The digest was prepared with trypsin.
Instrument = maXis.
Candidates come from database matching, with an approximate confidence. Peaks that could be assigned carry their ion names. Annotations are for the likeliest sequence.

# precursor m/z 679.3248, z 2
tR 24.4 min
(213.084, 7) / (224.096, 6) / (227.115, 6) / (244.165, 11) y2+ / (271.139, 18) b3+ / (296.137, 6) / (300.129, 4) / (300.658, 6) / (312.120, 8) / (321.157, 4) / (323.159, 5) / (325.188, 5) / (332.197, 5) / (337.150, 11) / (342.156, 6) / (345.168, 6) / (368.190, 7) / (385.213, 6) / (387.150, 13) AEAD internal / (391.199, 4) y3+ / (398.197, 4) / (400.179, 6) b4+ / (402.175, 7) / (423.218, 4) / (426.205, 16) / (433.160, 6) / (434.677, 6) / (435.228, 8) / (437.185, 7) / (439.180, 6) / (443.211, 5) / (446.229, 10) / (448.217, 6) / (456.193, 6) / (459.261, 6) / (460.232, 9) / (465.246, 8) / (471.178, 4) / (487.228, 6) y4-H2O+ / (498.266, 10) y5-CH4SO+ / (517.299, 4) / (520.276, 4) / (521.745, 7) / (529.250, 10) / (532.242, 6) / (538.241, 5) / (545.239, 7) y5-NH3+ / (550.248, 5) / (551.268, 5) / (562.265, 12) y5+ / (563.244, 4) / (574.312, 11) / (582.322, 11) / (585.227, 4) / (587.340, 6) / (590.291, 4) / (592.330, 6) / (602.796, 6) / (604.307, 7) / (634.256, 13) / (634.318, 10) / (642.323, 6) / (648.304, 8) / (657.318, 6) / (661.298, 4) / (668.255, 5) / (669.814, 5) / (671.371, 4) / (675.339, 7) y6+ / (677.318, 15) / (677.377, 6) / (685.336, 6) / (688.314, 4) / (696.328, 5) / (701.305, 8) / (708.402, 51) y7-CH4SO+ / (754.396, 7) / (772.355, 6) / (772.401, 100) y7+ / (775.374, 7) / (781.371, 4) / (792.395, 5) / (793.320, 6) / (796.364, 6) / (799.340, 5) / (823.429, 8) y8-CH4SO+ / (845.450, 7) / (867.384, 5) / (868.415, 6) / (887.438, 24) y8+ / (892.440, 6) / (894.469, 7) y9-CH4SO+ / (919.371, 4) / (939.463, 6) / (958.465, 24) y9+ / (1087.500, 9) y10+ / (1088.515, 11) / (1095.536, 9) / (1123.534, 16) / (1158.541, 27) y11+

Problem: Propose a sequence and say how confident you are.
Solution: AQAEADPLGNM[Oxidation]PK
Est. probability: 99%